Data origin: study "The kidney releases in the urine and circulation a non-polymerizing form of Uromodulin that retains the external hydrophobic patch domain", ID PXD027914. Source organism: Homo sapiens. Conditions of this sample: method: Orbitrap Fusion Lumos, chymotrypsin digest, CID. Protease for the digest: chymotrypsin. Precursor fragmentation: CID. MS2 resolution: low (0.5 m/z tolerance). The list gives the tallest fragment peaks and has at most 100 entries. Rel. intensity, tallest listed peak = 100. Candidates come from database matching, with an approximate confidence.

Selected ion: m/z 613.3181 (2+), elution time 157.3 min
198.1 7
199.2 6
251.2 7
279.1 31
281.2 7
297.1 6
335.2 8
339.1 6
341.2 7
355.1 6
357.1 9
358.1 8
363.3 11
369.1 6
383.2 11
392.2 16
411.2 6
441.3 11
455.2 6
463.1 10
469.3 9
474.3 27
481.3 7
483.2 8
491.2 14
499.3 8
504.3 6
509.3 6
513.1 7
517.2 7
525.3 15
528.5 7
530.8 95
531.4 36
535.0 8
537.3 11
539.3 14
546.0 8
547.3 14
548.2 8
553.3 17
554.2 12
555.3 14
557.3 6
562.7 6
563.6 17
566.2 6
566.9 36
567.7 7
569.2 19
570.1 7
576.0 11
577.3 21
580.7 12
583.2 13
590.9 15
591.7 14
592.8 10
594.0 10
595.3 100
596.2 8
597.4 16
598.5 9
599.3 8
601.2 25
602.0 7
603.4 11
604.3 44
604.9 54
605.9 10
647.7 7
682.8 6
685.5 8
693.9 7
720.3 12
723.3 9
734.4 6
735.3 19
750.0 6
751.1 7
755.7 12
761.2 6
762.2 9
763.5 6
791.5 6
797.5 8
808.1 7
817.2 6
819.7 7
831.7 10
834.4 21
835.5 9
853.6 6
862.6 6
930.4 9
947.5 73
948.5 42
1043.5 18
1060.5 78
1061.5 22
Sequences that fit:
  MFIVDNNILF, probability 0.99
PTMs: none
Precursor mass error: +0.3 ppm
Intensity explained: 24%
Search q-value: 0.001
Protein: Plasma serine protease inhibitor (SERPINA5, P05154)
Position in protein: 390-399
Species: Homo sapiens
Identified fragments: 251.2: a(2), 279.1: y(2) or b(2), 392.2: y(3) or b(3), 491.2: b(4), 604.3: precursor-H2O(2+), 720.3: b(6), 735.3: y(6), 834.4: b(7) or y(7), 930.4: b(8)-NH3, 947.5: y(8) or b(8), 1043.5: b(9)-NH3, 1060.5: b(9), 1061.5: b(9) 13C